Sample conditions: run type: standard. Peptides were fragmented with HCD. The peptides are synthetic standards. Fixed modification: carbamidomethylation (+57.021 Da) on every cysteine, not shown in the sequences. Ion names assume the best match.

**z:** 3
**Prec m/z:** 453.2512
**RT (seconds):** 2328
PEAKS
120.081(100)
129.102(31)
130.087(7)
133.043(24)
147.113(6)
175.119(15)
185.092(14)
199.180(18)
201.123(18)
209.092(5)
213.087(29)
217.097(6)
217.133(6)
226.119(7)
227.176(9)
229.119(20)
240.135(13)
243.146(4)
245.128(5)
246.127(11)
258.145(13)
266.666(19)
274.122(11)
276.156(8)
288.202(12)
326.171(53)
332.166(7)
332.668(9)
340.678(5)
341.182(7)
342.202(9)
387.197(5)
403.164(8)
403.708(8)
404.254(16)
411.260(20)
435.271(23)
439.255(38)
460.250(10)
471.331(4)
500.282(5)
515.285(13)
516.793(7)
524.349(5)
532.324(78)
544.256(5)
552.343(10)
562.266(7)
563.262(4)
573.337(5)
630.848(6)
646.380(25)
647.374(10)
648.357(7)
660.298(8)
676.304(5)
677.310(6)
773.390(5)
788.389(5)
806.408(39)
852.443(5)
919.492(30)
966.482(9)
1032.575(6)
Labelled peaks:
* 147.113 = y1 +K
* 276.156 = y2 +E
* 404.254 = y3 +K
* 646.380 = y5 +LE
* 806.408 = y6 +C
* 403.708 = y6^2
* 919.492 = y7 +I
* 460.250 = y7^2
* 1032.575 = y8 +I
* 516.793 = y8^2
* 573.337 = y9^2 +L
* 630.848 = y10^2 +D
* 213.087 = b2 +PD
* 326.171 = b3 +L
* 439.255 = b4 +I
* 552.343 = b5 +I
* 129.102 = y1-H2O
* 130.087 = y1-NH3
* 258.145 = y2-H2O
* 515.285 = y4-H2O
* 185.092 = a2
* 411.260 = a4
* 342.202 = internal-DLI
* 403.164 = internal-CLE
* 133.043 = immonium C(cam)
Peptide matches:
1) PDLIICLEKEK (0.99)
PTMs: only the fixed ones | Formula: C60H104N14O19S | Stretches of unproven order: L7-E8